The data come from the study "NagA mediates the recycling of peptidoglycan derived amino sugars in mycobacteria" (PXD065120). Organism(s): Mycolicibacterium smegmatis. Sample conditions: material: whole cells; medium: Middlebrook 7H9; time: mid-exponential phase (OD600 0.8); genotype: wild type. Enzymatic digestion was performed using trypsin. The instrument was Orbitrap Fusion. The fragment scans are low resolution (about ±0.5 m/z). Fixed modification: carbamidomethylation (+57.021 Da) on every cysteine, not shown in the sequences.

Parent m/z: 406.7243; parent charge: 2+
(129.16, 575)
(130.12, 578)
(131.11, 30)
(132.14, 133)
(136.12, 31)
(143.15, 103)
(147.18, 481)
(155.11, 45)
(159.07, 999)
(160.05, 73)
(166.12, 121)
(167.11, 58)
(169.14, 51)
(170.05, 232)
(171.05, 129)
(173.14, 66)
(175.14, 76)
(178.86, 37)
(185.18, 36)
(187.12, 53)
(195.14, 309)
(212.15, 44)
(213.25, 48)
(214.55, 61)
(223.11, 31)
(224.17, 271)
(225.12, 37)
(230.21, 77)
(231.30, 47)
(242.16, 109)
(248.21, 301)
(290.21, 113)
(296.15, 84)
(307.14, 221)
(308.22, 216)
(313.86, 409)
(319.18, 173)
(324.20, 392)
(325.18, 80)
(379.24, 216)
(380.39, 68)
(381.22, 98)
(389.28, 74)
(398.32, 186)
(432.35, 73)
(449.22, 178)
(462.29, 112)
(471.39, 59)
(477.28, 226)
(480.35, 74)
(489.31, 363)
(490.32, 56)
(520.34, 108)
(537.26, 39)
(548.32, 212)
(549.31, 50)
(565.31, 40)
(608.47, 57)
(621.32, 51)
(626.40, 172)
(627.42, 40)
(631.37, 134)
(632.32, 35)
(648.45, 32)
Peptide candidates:
1. WHGLATK 99%
Monoisotopic mass: 811.4341 Da
Bonds covered: 6 of 6
Species: Mycolicibacterium smegmatis
Measured neutral mass: 811.434 Da
Residues whose order the peaks leave open: none
Marked peaks:
| m/z | ion |
|---|---|
| 129.16 | y1-H2O |
| 130.12 | y1-NH3 |
| 147.18 | y1 |
| 230.21 | y2-H2O |
| 248.21 | y2 |
| 296.15 | a2 |
| 313.86 | y6^2+ |
| 319.18 | y3 |
| 324.20 | b2 |
| 381.22 | b3 |
| 432.35 | y4 |
| 471.39 | y5-H2O |
| 489.31 | y5 |
| 490.32 | y5 13C |
| 565.31 | b5 |
| 608.47 | y6-H2O |
| 626.40 | y6 |
| 627.42 | y6 13C |
| 648.45 | b6-H2O |